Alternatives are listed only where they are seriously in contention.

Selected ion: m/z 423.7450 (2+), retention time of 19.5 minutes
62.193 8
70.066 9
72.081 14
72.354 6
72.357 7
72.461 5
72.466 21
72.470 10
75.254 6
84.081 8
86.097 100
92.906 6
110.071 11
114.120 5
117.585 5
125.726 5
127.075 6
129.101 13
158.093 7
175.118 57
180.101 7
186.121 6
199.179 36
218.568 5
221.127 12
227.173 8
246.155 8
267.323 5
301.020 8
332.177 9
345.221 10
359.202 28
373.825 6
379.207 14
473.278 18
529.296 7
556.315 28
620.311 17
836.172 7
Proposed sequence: LLM[Oxidation]QVAR (very high)
Modified residues: oxidation on M3; Chemical formula: C36H67N11O10S; Error: -4.6 ppm; Explained intensity: 55%; Bonds covered: 5 of 6; Source protein: NAD-dependent aldehyde dehydrogenase (NITMOv2_4299, A0A0K2GIB6); Taxon: Nitrospira moscoviensis; Neutral mass: 845.475 Da; Residues whose order the peaks leave open: none
Ion assignments:
* 72.081 = immonium V
* 86.097 = immonium L/I
* 158.093 = y1-NH3
* 175.118 = y1
* 199.179 = a2
* 227.173 = b2
* 246.155 = y2
* 345.221 = y3
* 473.278 = y4
* 556.315 = y5-CH4SO
* 620.311 = y5

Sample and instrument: The sample is from Nitrospira moscoviensis. Sample conditions: run type: fraction series; strain: M-1; genome: NZ_CP011801.1; material: cells; medium: NOB mineral salts medium with nitrite; setting: membrane bioreactor, steady state; extract: soluble protein fraction, high pH reversed-phase fractionated; fraction: high pH fraction 6. Protein cleavage by trypsin. Measurements were performed with Q Exactive as the instrument.